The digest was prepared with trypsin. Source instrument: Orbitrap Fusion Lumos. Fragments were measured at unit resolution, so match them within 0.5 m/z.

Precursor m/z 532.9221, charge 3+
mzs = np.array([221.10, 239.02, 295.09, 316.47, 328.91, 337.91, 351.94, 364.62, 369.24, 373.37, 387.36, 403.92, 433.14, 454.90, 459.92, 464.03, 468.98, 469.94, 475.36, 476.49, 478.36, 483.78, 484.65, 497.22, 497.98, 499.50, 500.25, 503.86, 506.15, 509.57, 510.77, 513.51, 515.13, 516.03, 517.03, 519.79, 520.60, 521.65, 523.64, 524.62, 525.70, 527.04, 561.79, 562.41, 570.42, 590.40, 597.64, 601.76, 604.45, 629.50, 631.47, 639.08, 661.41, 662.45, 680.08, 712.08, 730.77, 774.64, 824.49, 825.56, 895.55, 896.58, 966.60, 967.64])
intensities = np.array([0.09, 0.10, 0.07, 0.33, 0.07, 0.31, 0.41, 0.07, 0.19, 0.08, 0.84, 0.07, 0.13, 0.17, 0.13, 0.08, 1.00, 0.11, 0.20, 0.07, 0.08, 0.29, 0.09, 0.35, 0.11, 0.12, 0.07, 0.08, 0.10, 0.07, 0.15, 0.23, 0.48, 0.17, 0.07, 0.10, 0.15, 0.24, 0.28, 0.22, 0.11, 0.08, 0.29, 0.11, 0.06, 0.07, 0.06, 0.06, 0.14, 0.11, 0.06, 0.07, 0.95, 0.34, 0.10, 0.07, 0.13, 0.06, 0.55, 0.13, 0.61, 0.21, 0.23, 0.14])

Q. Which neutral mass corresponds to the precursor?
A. Multiplying (m/z − 1.00728) by 3 gives a neutral mass of 1595.744 Da.

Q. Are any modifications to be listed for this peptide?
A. No modifications to list.

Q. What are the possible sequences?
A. HKDHIAAYGEGNER - confident, 99%

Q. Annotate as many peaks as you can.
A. 316.47 = b5^2, 351.94 = b6^2, 387.36 = b7^2, 403.92 = y7-18^2, 459.92 = b8-18^2, 468.98 = b8^2, 475.36 = y4, 476.49 = y4 iso1, 483.78 = y9^2, 497.22 = b9^2, 527.04 = prec-18^3, 561.79 = b10^2, 590.40 = b11^2, 604.45 = y5, 631.47 = b5, 661.41 = y6, 662.45 = y6 iso1, 712.08 = b13^2, 730.77 = y13^2, 824.49 = y7, 825.56 = y7 iso1, 895.55 = y8, 896.58 = y8 iso1, 966.60 = y9, 967.64 = y9 iso1